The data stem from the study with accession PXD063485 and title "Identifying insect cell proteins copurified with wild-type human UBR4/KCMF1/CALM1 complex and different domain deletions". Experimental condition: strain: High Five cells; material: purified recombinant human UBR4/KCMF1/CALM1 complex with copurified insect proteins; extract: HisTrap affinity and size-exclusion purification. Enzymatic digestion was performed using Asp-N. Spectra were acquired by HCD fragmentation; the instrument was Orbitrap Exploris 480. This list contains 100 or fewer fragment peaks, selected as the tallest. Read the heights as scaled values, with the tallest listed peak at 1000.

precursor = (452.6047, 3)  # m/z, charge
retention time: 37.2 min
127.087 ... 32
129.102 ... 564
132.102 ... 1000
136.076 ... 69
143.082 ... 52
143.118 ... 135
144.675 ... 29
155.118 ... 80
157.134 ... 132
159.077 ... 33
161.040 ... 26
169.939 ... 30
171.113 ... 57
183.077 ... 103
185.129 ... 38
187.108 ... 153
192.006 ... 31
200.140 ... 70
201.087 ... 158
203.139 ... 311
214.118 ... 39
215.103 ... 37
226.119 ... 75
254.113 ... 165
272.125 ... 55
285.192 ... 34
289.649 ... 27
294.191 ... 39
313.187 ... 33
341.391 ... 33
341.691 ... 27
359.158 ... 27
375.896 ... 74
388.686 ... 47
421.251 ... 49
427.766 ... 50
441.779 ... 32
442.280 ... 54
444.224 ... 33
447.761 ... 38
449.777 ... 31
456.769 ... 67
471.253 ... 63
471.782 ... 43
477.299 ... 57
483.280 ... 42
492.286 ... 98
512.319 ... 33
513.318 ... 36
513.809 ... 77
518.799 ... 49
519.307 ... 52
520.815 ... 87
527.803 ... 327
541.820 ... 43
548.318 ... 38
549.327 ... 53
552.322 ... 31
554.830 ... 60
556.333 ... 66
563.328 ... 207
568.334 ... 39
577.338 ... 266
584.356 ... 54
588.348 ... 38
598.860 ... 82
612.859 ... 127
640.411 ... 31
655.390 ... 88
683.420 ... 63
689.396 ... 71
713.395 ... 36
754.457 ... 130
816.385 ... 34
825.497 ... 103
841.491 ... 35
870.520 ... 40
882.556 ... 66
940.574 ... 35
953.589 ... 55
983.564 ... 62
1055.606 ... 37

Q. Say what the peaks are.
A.
132.102,y1
143.082,int AA
143.118,int AV-CO
159.077,int SA
171.113,int AV
183.077,b2-H2O
185.129,y2-H2O
200.140,int AK
201.087,b2
203.139,y2
214.118,int AAA
254.113,b3-H2O
272.125,b3
313.187,int AAAV
421.251,b8++
442.280,int KANK
447.761,b9-H2O++
456.769,b9++
471.253,b5
483.280,b10-H2O++
492.286,b10++
518.799,b11-H2O++
527.803,b11++
568.334,b12-H2O++
577.338,b12++
612.859,b13++
713.395,b7
841.491,b8
983.564,b10

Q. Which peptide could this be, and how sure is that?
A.
1) [+42.0106]-ASAKANKKAAAVAI (prob. 99%)

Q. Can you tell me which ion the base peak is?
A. The signal at m/z 132.102 is annotated y1: the last residue (I), charge 1+.

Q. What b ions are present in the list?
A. b2, b3, b5, b7, b8, b9, b10, b11, b12 and b13.

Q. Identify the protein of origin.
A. RING-type E3 ubiquitin transferase (LOC113492044, A0A7E5VA21), residues 2 to 15.

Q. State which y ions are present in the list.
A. y1 and y2.